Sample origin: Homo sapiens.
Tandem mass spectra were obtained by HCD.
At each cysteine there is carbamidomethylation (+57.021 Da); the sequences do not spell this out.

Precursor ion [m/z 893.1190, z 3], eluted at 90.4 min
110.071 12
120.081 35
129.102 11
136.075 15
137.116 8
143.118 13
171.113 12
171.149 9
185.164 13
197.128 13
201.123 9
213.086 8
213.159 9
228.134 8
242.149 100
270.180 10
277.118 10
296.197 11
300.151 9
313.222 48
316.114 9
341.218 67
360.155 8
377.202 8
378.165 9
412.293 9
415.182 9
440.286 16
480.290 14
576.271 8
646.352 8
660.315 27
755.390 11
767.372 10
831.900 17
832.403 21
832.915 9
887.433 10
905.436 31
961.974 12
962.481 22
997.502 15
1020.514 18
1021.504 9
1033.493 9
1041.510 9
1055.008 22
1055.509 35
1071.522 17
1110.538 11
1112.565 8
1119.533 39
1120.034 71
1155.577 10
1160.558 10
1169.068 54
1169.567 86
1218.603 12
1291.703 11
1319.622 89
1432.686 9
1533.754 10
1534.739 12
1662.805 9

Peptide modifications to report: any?
No modification to report.

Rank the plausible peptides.
AGLVVEDALFETLPSDVREQMKTE
Reliability: confident

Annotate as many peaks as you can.
F immonium 120.08; int. GL-CO 143.12; int. GL 171.11; int. LV-CO 185.16; int. LV 213.16; b(3) 242.15; int. GLV 270.18; int. FE 277.12; a(4) 313.22; int. EDA 316.11; b(4) 341.22; int. FET-H2O 360.16; y(3) 377.20; int. FET 378.17; a(5) 412.29; int. VEDA 415.18; b(5) 440.29; y(11)++ 660.32; b(8) 755.39; y(13)++ 767.37; y(14)++ 831.90; y(14)++ isotope 832.40; precursor-NH3+++ 887.43; y(15)++ 905.44; y(16)++ 961.97; y(16)++ isotope 962.48; y(17)++ 997.50; y(8) 1020.51; y(18)++ 1055.01; y(18)++ isotope 1055.51; y(19)-H2O++ 1110.54; y(19)++ 1119.53; y(19)++ isotope 1120.03; y(20)-NH3++ 1160.56; y(20)++ 1169.07; y(20)++ isotope 1169.57; y(21)++ 1218.60; y(11) 1319.62; y(13) 1533.75; y(14) 1662.81

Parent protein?
Volume-regulated anion channel subunit LRRC8C (LRRC8C, Q8TDW0), residues 780 to 803.

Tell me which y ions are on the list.
y3, y8, y11, y13, y14, y15, y16, y17, y18, y19, y20 and y21.

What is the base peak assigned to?
m/z 242.149: b(3), the first 3 residues (AGL), charge 1+.

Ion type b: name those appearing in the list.
b3, b4, b5 and b8.